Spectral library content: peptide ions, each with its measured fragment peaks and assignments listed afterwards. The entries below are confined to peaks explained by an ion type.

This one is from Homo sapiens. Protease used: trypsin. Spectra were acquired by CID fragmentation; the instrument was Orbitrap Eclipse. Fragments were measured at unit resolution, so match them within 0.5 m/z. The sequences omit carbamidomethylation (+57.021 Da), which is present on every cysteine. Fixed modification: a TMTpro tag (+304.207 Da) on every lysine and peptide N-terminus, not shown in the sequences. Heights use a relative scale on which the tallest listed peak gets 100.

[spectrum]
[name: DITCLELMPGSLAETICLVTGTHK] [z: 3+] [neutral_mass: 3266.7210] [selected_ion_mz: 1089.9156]
# Product m/z|int|label
451.34|11|y1
505.25|6|a2
588.44|12|y2
689.51|7|y3
746.44|21|y4
794.46|7|b4
817.61|7|y12²⁺
847.47|27|y5
848.45|7|y5 M+1
907.61|9|b5
946.46|18|y6
947.47|7|y6 M+1
968.60|6|b15²⁺
994.73|62|y16²⁺
1016.11|12|b16-H2O²⁺
1025.15|6|b16²⁺
1036.46|27|b6
1037.41|10|b6 M+1
1059.80|18|y7 or y17²⁺
1149.61|32|b7
1150.59|16|b7 M+1
1181.60|10|y19²⁺
1219.70|24|y8
1220.83|19|y8 M+1
1280.64|100|b8
1281.68|44|b8 M+1
1332.76|11|y9
1409.62|9|b23²⁺
1424.98|8|y23²⁺
1433.94|6|y10
1562.79|9|y11
1634.92|7|b12
1988.01|8|y16
ID confidence: almost certain

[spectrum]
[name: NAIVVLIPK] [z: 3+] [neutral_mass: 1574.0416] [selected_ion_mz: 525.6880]
# Product m/z|int|label
274.74|5|y2²⁺
401.23|3|b5²⁺
437.30|4|y5²⁺
451.28|8|y1
452.19|2|y1 M+1
457.84|23|b6²⁺
514.42|100|b7²⁺
548.35|52|y2
549.36|10|y2 M+1
579.12|4|y8²⁺
586.33|3|b3-NH3
1027.67|2|b7
ID confidence: highly likely

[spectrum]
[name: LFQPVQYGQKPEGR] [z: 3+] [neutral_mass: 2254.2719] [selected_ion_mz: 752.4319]
# Product m/z|int|label
418.27|29|b1
458.19|23|y4
565.31|14|b2
665.38|13|a3
693.35|61|b3
694.36|16|b3 M+1
724.47|100|y10-H2O²⁺
782.36|21|y11²⁺
837.16|22|y12-H2O²⁺
889.61|21|b5
899.65|70|b10²⁺
919.56|49|y13²⁺
1012.38|32|b12²⁺
1017.71|17|b6
1075.53|16|y7
1238.67|17|y8
1347.66|29|b9-H2O
1366.65|13|y9
1562.76|18|y11
ID confidence: almost certain